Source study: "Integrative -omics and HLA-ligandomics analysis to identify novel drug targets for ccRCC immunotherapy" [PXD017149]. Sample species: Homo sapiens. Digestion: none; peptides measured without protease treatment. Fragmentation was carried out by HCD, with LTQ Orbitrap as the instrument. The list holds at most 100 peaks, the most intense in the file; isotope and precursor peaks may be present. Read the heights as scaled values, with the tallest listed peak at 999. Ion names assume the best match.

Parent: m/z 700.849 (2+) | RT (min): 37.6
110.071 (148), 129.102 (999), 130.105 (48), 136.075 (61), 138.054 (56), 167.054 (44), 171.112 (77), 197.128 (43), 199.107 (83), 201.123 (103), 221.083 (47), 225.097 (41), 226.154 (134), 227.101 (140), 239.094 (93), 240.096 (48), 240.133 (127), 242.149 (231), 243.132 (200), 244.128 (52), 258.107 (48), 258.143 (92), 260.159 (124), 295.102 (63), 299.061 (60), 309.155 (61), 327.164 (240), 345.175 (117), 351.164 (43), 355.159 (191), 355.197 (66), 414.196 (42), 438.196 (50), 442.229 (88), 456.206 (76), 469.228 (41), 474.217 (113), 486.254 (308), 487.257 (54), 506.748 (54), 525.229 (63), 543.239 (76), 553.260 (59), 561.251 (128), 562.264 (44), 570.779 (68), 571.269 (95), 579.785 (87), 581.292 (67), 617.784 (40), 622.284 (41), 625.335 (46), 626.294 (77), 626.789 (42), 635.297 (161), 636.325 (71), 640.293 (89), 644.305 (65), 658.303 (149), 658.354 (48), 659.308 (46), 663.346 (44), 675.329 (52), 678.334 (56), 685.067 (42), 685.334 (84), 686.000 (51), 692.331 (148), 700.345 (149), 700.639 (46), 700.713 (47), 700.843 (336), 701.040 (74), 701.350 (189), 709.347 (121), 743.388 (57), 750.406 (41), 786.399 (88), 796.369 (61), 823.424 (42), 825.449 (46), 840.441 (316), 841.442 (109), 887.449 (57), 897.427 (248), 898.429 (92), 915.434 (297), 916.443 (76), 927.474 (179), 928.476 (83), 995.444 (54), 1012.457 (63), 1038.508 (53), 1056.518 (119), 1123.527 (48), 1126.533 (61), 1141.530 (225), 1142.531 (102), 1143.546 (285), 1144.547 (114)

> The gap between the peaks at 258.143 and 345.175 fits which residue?
The separation is 87.032, consistent with serine (S) at residue mass 87.032.

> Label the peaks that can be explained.
199.11 internal EP-CO, 226.15 internal PK, 227.10 internal EP, 240.10 internal EQ-H2O, 240.13 b2-H2O, 242.15 y2-H2O, 243.13 y2-NH3, 258.11 internal EQ, 258.14 b2, 260.16 y2, 327.16 b3-H2O, 345.18 b3, 355.16 internal PEQ, 355.20 internal PKE, 442.23 internal ESPK, 456.21 b4-H2O, 469.23 y4-NH3, 474.22 b4, 486.25 y4, 487.26 y4 iso1, 506.75 b9^2, 543.24 b5-H2O, 561.25 b5, 562.26 b10-H2O^2, 571.27 b10^2, 581.29 internal PKEPE, 626.29 b11-H2O^2, 635.30 b11^2, 636.33 y11^2, 640.29 b6-H2O, 658.30 b6, 659.31 b6 iso1, 692.33 precursor-NH3^2, 700.84 precursor^2, 701.35 precursor^2 iso1, 709.35 internal PKEPEQ, 743.39 y6, 786.40 b7, 840.44 y7, 841.44 y7 iso1, 897.43 b8-H2O, 898.43 b8-H2O iso1, 915.43 b8, 916.44 b8 iso1, 927.47 y8, 928.48 y8 iso1, 1038.51 y9-H2O, 1056.52 y9, 1123.53 b10-H2O, 1141.53 b10, 1142.53 b10 iso1, 1143.55 y10, 1144.55 y10 iso1

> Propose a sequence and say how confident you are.
(+42.01)-SKSESPKEPEQL (confident)

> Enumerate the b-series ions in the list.
b2, b3, b4, b5, b6, b7, b8, b9, b10 and b11.

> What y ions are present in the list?
y2, y4, y6, y7, y8, y9, y10 and y11.

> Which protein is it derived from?
Heterogeneous nuclear ribonucleoprotein A1 (HNRNPA1, P09651), residues 2 to 13; number of other genes with the same peptide: 1.

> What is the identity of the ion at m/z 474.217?
The ion observed at m/z 474.217 is b4. It represents the first 4 residues (SKSE), charge 1+.